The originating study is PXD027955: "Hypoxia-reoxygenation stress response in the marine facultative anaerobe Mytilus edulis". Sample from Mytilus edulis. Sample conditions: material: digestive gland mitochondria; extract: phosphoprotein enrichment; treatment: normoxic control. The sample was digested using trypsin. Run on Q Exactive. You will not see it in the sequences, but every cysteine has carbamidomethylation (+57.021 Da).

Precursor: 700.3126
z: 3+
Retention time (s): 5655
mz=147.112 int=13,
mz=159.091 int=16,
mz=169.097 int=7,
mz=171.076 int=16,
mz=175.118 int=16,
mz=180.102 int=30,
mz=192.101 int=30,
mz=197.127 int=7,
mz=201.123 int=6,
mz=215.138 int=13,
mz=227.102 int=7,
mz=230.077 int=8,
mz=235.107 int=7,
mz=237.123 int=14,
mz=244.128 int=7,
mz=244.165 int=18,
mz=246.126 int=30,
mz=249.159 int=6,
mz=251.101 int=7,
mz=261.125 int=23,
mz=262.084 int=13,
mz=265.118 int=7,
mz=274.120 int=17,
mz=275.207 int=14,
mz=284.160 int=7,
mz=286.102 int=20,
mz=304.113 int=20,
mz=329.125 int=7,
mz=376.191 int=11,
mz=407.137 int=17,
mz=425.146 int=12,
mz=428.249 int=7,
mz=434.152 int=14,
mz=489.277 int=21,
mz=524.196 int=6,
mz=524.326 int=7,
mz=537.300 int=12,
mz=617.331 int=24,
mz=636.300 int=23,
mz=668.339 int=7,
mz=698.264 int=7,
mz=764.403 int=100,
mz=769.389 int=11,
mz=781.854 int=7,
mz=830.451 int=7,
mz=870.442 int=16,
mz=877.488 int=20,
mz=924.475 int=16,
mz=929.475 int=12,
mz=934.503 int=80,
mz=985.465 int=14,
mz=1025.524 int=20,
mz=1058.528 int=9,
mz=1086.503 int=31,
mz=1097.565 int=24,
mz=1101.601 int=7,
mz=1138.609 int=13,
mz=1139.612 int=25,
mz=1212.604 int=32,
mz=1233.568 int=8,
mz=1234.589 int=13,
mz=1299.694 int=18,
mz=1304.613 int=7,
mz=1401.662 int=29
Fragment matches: 147.112 = y_1, 275.207 = y_2, 537.300 = y_4, 668.339 = y_5, 769.389 = y_6, 870.442 = y_7, 985.465 = y_8, 1086.503 = y_9, 1233.568 = y_10, 1304.613 = y_11, 1401.662 = y_12, 265.118 = b_2, 425.146 = b_3, 698.264 = b_5, 376.191 = y_6-H2O²⁺, 407.137 = b_3-H2O, 237.123 = a_2, 329.125 = int(CPA), 434.152 = int(CLC)
ID: YTCLCPAFTDTTMFDKK - firm
Error: -2.4 ppm; Matched intensity: 23%; Bonds covered: 13 of 16; Protein match: 15-hydroxyprostaglandin dehydrogenase [NAD(+)] (MEDL_37075, A0A8S3SW44); Precursor neutral mass: 2097.916 Da; Order not shown by the fragments: Y1-T2, L4-C5, F14-D15